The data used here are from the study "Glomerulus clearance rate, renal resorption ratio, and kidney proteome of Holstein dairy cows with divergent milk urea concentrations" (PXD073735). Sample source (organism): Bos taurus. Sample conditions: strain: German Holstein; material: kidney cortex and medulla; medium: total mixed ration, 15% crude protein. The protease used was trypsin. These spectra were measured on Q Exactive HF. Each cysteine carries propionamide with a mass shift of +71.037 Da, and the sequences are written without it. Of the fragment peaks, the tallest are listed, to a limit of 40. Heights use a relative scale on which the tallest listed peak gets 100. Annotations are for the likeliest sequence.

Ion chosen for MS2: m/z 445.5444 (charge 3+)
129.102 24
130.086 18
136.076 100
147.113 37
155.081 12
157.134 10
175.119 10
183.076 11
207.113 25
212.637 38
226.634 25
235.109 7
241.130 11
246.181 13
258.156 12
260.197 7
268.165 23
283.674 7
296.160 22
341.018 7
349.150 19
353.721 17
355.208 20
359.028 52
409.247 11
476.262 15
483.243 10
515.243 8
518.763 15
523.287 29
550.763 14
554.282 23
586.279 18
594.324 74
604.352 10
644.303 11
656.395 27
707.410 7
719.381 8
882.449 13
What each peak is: 136.076 [immonium Y], 207.113 [a2], 554.282 [y10-CH4SO 2+], 586.279 [y10 2+], 518.763 [y9-CH4SO 2+], 476.262 [y4], 550.763 [y9 2+], 882.449 [y7], 604.352 [y5], 175.119 [y1], 483.243 [y8-CH4SO 2+], 515.243 [y8 2+], 719.381 [y6], 235.109 [b2]
Ranked matches: {"YAAM(+15.99)YDKGPFR": "99%"}
PTMs: oxidation on M4
Formula: C61H87N15O17S
Calculated monoisotopic mass: 1333.6125 Da
Mass error: -0.9 ppm
Matched intensity: 34%
Cleavages seen: 8 of 10
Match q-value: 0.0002
Source protein: NAD(P)H dehydrogenase [quinone] 1 (NQO1, A0AAA9TJ11)
Species: Bos taurus